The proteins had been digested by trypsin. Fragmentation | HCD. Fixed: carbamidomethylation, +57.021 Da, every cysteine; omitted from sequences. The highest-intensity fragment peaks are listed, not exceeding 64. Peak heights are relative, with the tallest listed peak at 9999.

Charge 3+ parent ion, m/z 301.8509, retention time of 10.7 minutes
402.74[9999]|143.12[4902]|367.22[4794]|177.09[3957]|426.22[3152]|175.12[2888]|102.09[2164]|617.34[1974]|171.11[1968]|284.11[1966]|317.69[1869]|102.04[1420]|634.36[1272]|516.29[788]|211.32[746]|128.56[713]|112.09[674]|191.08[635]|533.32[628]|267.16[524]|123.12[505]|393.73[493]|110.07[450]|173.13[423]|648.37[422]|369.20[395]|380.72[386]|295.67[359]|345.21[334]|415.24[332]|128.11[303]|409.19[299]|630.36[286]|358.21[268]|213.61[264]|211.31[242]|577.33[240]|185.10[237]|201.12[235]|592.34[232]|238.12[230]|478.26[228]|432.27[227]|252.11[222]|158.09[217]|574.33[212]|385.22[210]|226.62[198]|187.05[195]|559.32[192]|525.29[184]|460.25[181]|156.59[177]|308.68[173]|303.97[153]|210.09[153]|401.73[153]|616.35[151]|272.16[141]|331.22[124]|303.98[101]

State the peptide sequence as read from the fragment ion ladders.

From precursor m/z 301.8509 and charge 3+, the neutral mass comes to 902.531 Da.

y ladder, read from the C-terminal end, beginning with water plus a proton (19.018):
y1 175.12: +156.10 = R
y2 331.22: +156.10 = R
y3 432.27: +101.05 = T
y4 533.32: +101.05 = T
y5 634.36: +101.04 = T
Mass difference, last y ion to MH+: 269.18 = a gap, perhaps L/I + R

From these steps alone: <269.18>TTTRR.

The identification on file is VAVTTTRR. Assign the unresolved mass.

VAV accounts for the 269.18 gap (calc. 269.174).
Calculated mass 902.530 Da; observed 902.531 Da.

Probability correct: 99%
Labelled peaks:
402.74 → y7++
143.12 → a2
367.22 → y6++
175.12 → y1
617.34 → y5-NH3
171.11 → b2
317.69 → y5++
634.36 → y5
516.29 → y4-NH3
112.09 → imm(R-NH3)
533.32 → y4
267.16 → y4++
393.73 → y7-H2O++
173.13 → int(VT-CO)
415.24 → y3-NH3
358.21 → y6-H2O++
201.12 → int(VT)
432.27 → y3
158.09 → y1-NH3
460.25 → int(TTTR)
308.68 → y5-H2O++
616.35 → y5-H2O
272.16 → int(AVT)
331.22 → y2